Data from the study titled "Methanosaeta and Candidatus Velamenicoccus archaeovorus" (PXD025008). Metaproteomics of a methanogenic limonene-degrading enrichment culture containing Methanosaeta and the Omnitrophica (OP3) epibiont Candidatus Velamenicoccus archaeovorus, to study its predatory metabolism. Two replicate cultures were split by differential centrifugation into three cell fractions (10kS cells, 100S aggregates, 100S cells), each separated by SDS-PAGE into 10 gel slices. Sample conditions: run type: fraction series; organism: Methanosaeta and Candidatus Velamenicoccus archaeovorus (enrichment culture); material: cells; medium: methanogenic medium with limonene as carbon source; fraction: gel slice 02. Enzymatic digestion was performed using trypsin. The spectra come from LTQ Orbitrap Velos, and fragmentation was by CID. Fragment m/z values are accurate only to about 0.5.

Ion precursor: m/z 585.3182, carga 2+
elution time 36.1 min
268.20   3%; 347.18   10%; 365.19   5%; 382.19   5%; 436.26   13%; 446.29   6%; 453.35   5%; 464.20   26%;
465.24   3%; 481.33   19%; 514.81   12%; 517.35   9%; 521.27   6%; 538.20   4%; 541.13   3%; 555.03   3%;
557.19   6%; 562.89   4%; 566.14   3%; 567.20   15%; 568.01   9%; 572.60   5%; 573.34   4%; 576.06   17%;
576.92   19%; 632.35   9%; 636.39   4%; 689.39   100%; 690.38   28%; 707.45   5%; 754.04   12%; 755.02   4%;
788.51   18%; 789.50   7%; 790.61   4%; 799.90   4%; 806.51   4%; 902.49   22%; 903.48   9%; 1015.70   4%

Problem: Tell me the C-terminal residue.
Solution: Arginine, written R.

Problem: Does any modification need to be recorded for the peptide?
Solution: Negative.

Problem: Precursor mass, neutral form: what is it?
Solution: In daltons, 1168.622, from (m/z − 1.00728) × 2.

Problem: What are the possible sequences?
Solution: GPLNVGDAVTAR (99%)

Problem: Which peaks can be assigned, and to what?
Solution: 347.18 y3; 446.29 y4; 517.35 y5; 632.35 y6; 689.39 y7; 788.51 y8; 902.49 y9; 1015.70 y10; 268.20 b3; 382.19 b4; 481.33 b5; 538.20 b6; 365.19 b4-NH3; 464.20 b5-NH3; 521.27 b6-NH3; 636.39 b7-NH3; 707.45 b8-NH3; 806.51 b9-NH3; 453.35 a5; 465.24 b5-NH3 isotope; 690.38 y7 isotope; 789.50 y8 isotope; 903.48 y9 isotope

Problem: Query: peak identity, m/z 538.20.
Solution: That peak, m/z 538.20, is b6: the first 6 residues (GPLNVG), charge 1+.

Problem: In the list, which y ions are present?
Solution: y3, y4, y5, y6, y7, y8, y9 and y10.

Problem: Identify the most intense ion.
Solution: Assignment for m/z 689.39: y7, i.e. the last 7 residues (GDAVTAR), charge 1+.